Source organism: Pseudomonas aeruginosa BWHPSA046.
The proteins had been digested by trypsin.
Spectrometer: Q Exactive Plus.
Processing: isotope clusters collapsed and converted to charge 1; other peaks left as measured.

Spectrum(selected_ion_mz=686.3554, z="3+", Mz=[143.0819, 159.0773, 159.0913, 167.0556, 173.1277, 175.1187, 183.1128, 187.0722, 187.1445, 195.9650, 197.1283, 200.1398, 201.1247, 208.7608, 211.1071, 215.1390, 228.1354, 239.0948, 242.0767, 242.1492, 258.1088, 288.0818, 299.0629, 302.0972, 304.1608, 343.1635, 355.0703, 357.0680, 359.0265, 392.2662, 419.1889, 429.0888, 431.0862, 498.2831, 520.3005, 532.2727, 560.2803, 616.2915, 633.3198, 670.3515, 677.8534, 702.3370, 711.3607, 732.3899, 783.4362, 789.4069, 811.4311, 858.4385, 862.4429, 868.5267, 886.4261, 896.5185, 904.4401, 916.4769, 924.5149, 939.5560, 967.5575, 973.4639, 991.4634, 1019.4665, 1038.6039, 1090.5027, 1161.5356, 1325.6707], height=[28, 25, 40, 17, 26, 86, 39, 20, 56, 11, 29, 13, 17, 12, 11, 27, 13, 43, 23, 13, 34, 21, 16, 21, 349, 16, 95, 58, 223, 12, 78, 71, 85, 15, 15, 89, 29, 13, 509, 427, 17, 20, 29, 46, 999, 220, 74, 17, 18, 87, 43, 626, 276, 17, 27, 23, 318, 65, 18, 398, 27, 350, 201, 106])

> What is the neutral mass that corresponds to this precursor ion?
In daltons, 2056.044, from (m/z − 1.00728) × 3.

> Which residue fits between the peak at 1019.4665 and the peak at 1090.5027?
The gap comes to 71.0362. The residue that fits is alanine (A), residue mass 71.0371.

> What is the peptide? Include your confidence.
RPVTTDLLAADS[Formyl]GVTLDER
Posterior probability: 0.90

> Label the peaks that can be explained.
783.4362 b7
896.5185 b8
633.3198 y5
670.3515 b6
1019.4665 y9
1090.5027 y10
304.1608 y2
967.5575 b9
904.4401 y8
789.4069 y7
1161.5356 y11
1325.6707 b13
532.2727 y4
868.5267 a8
175.1187 y1
419.1889 y3
811.4311 b16-17^2
187.1445 internal TL-28
732.3899 y6
886.4261 y8-18
183.1128 internal VT-18
258.1088 internal AAD
197.1283 internal PV
143.0819 internal AA
1038.6039 b10
215.1390 internal TL
173.1277 internal VT-28
159.0773 internal AD-28
939.5560 a9
288.0818 internal DS[Formyl]G
302.0972 internal ADS[Formyl]
187.0722 internal AD
201.1247 internal VT
616.2915 y5-17

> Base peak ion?
Peak m/z 783.4362 -> b7: the first 7 residues (RPVTTDL), charge 1+.

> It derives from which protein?
Dihydrolipoyl dehydrogenase (lpdG, Q9I3D1), residues 280 to 298.